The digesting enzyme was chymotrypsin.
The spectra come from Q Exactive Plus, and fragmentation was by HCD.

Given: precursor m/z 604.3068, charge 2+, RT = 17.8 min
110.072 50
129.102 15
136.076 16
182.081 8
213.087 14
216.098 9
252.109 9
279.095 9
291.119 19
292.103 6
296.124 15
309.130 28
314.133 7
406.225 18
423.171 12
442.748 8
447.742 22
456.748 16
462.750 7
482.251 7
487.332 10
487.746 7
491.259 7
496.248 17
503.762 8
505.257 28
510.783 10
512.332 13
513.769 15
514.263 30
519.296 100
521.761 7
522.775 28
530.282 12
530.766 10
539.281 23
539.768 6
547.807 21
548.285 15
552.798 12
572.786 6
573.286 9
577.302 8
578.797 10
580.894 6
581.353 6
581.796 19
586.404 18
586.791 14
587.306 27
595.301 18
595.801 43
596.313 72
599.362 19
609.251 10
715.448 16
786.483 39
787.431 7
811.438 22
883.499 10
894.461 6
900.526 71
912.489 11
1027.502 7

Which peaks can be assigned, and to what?
182.08 y1 +Y | 296.12 y2 +N | 609.25 y5 +PDT | 512.33 b5 | 599.36 b6 +S | 811.44 b8 +PD | 406.23 b8++ | 912.49 b9 +T | 456.75 b9++ | 513.77 b10++ +N | 279.10 y2-NH3 | 581.35 b6-H2O | 447.74 b9-H2O++ | 505.26 b10-NH3++ | 595.30 p-H2O++ | 314.13 PDT internal | 136.08 Y immonium

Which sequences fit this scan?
{"RIGGKSPDTNY": "99%"}

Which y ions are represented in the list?
y1, y2 and y5.

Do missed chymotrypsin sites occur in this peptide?
It has none.

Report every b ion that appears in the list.
b5, b6, b8, b9 and b10.

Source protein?
Serine/threonine-protein phosphatase 2A catalytic subunit alpha isoform (PPP2CA, P67775), residues 70 to 80 (shared; other genes: 1).